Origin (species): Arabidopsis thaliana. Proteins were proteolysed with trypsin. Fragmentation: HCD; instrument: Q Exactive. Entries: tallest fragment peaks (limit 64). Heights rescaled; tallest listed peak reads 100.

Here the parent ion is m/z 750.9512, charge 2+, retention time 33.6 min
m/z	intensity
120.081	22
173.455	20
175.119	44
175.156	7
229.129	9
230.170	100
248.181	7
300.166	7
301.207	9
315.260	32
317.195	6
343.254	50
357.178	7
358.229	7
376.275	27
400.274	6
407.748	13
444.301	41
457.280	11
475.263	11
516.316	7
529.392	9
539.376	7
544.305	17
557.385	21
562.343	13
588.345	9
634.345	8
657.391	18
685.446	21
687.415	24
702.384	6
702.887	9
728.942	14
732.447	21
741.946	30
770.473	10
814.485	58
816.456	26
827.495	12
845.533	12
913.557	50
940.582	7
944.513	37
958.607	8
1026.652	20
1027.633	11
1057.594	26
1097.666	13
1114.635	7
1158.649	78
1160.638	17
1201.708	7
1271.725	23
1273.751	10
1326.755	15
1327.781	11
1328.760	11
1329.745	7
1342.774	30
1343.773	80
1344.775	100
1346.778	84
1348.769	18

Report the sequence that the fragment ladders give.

The precursor at m/z 750.9512, charge 2+, has a neutral mass of 1499.888 Da.

y-ion series, C-terminus onward, starting at 19.018 (water plus a proton):
y1 175.119: +156.101 = R
y3 317.195: +142.076 = possibly A + A
y5 475.263: +158.068 = possibly A + S, or G + T
y6 588.345: +113.082 = L/I
y7 687.415: +99.070 = V
y8 816.456: +129.041 = E
y9 944.513: +128.057 = Q
y10 1057.594: +113.081 = L/I
y11 1158.649: +101.055 = T
Interval from the last y ion to the full peptide (MH+): 342.25 = L/I with the terminal +229.16

b series from the N-terminal end, starting value H+ (1.007):
b1 343.254: +342.247 = L/I with the terminal +229.16
b2 444.301: +101.047 = T
b3 557.385: +113.084 = L/I
b4 685.446: +128.061 = Q
b5 814.485: +129.039 = E
b6 913.557: +99.072 = V
b7 1026.652: +113.095 = L/I

Combined: [+229.1629]-LTLQEVL<158.068><142.076>R. These steps give only the mass of each gap. L is written for L/I.

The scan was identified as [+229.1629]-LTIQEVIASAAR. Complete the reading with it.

158.068: AS, 158.069 by calculation
142.076: AA, 142.074 by calculation
Total: 1499.887 Da calculated, 1499.888 Da from the precursor.

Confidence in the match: 99%
Fragment matches: y1 175.119, y3 317.195, y5 475.263, y6 588.345, y7 687.415, y8 816.456, y9 944.513, y10 1057.594, y11 1158.649, b1 343.254, b2 444.301, b3 557.385, b4 685.446, b5 814.485, b6 913.557, b7 1026.652, b8 1097.666, y2-17 229.129, y3-17 300.166, b3-18 539.376, a1 315.260, a3 529.392, p-18^2 741.946, internal QEV 357.178, tag ion 230.170